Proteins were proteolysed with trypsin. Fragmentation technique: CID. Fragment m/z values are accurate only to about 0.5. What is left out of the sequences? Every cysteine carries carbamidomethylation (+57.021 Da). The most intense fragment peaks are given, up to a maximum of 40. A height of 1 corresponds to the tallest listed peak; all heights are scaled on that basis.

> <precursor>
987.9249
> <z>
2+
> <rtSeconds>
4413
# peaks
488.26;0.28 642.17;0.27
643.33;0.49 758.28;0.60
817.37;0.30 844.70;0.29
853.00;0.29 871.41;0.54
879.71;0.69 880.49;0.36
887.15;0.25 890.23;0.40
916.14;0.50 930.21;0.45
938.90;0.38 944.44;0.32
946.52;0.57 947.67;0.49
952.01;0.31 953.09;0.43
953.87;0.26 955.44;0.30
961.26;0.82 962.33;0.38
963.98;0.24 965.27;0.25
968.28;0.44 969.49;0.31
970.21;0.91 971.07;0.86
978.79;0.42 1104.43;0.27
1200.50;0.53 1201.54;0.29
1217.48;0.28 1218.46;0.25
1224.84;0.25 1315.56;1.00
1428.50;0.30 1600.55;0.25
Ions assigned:
1315.56 y11
879.71 y16(2+)
758.28 y6
871.41 y7
1200.50 y10
643.33 y5
978.79 precursor-H2O(2+)
890.23 b9
944.44 y17(2+)
1428.50 y12
844.70 y15(2+)
1201.54 y10 13C
1217.48 b12
642.17 b7-H2O
1104.43 b11
1600.55 y14
1218.46 b12 13C
Possible peptides:
1. SEASGDLDDVDLDFDFSK | 99%
Theoretical neutral mass: 1973.8378 Da
Precursor error: -1.3 ppm
Bond coverage: 11 of 17
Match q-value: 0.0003